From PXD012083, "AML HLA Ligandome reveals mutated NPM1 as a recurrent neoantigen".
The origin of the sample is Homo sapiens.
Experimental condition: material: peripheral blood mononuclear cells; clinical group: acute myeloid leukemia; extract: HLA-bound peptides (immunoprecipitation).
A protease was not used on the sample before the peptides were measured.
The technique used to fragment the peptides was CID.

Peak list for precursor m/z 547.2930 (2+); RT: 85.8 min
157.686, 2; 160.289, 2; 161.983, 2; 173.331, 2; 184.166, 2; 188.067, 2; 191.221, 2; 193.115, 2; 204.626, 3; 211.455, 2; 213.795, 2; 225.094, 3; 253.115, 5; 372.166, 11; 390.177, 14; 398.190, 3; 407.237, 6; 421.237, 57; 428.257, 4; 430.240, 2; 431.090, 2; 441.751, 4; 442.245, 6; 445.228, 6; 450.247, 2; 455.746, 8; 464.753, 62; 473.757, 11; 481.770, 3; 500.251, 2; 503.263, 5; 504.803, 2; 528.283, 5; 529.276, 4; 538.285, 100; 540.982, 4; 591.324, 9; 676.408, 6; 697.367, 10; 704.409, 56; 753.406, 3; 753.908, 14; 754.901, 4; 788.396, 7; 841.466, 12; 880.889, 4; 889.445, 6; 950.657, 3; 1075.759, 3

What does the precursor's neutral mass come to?
Taking the proton mass 1.00728 off the m/z and then multiplying by 2 gives 1092.571 Da.

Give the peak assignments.
253.115 -> y2+ +SF, 390.177 -> y3+ +H, 503.263 -> y4+ +I, 428.257 -> b4+, 591.324 -> b5+ +Y, 704.409 -> b6+ +I, 841.466 -> b7+ +H, 421.237 -> b7++, 464.753 -> b8++ +S, 372.166 -> y3-H2O+, 455.746 -> b8-H2O++, 538.285 -> precursor-H2O++

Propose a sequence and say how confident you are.
RSLAYIHSF (0.99)